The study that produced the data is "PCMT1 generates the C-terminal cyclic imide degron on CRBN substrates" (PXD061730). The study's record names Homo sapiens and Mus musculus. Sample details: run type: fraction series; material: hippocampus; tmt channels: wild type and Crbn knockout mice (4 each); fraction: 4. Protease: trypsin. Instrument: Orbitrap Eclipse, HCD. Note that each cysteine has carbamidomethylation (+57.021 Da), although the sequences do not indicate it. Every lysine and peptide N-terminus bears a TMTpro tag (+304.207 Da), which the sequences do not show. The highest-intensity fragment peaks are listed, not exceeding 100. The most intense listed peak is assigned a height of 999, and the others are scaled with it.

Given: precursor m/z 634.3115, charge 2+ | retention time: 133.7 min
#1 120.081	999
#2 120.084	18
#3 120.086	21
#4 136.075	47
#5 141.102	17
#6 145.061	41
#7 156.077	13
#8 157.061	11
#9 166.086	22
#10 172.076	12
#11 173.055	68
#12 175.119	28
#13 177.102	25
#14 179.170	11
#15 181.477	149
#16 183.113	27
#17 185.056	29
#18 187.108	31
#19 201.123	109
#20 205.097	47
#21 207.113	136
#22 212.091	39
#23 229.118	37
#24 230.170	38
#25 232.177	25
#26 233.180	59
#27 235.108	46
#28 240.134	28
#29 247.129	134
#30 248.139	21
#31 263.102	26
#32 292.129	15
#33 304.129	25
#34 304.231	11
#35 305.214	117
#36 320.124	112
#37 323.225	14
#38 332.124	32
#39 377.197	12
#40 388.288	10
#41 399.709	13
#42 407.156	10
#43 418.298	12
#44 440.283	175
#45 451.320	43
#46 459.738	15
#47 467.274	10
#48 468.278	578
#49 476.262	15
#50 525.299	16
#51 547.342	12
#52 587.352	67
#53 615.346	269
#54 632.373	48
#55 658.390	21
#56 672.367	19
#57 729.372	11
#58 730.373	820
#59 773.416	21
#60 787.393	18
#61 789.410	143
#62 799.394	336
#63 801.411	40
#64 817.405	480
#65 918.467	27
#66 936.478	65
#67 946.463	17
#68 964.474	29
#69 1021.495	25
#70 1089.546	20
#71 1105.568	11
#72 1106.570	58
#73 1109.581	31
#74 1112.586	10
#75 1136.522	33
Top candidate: YFDSFGDL
Est. probability: 0.99
Molecular formula: C54[13C]7H83N9[15N]2O18; Calculated mass: 1266.6093 Da; Precursor mass error: -0.7 ppm; Matched intensity: 79%; Cleavages seen: 7 of 7; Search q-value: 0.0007; Precursor neutral mass: 1266.608 Da; Termini: one end was not made by the enzyme; Stretches of unproven order: none
Ion assignments: 120.081 imm F | 730.373 b3 | 468.278 b1 | 817.405 b4 | 799.394 b4-H2O | 615.346 b2 | 440.283 a1 | 789.410 a4 | 207.113 int(SF-CO) | 247.129 y2 | 305.214 cleaved tag | 320.124 int(FGD) | 173.055 int(GD) | 587.352 a2 | 936.478 a5 | 136.075 imm Y | 205.097 int(FG) | 235.108 int(SF) | 145.061 int(GD-CO) | 229.118 y2-H2O | 1136.522 b7 | 964.474 b5 | 263.102 int(FD) | 177.102 int(FG-CO) | 1021.495 b6 | 946.463 b5-H2O | 292.129 int(SFG) | 407.156 int(DSFG)